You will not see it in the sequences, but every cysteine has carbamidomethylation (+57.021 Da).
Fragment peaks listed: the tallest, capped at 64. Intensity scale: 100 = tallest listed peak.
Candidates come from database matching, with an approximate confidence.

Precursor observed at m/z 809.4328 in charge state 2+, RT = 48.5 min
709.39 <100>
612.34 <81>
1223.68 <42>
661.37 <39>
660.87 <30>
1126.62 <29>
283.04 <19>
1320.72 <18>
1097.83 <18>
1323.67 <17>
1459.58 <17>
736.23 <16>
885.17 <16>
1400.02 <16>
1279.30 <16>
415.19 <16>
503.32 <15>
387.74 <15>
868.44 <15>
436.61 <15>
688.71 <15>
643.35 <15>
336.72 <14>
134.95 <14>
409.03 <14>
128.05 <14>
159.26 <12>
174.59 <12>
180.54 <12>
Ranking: {"AEPPPPLTTAPAQATR": "high"}
Chemical formula: C71H116N20O23
Calculated mass: 1616.8522 Da
Precursor mass error: -0.7 ppm
Intensity explained: 53%
Cleavages seen: 5 of 15
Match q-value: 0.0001
Protein: Family with sequence similarity 162 member A (FAM162A, A0A671W726)
Assignments: 709.39 is y14²⁺ | 612.34 is y12²⁺ | 1223.68 is y12 | 661.37 is y13²⁺ isotope | 660.87 is y13²⁺ | 1126.62 is y11 | 1320.72 is y13 | 643.35 is y6

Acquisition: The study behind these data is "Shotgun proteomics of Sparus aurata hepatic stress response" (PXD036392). The sample material stems from Sparus aurata. The sample was digested using trypsin. Data acquired on Q Exactive.